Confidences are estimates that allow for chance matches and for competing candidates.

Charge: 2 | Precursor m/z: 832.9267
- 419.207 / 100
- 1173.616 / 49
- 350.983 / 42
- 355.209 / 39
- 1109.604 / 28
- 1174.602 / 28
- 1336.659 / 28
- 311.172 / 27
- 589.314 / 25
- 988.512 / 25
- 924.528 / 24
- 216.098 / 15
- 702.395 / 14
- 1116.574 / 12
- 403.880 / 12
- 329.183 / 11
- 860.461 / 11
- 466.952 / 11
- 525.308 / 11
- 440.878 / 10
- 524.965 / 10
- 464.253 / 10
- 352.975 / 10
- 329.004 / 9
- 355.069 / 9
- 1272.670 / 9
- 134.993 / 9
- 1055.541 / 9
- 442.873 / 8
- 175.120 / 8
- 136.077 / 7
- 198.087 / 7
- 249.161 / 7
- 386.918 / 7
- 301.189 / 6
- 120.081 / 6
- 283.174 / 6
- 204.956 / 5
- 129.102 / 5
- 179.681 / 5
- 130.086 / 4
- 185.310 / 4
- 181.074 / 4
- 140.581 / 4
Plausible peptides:
- GASLYGQQSALGLPM[Oxidation]R: 99%
Modifications: oxidation on M15; Formula: C71H117N21O23S; Precursor mass error: +2.2 ppm; Share of listed intensity explained: 64%; Protein's organism: Homo sapiens; Measured neutral mass: 1663.839 Da; Order taken from the database: G1-S3, S9-A10, G12-L13, P14-M15
Fragment annotation:
mz,ion
136.08,Y immonium
175.12,y1
198.09,b3-18
216.10,b3
301.19,a4
311.17,b4-18
329.18,b4
355.21,y3-64
419.21,y3
589.31,y5
702.40,y6
860.46,y8
924.53,y9-64
988.51,y9
1109.60,y11-64
1116.57,y10
1173.62,y11
1272.67,y12-64
1336.66,y12

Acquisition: The sample was obtained from Homo sapiens. Method used for fragmentation: HCD.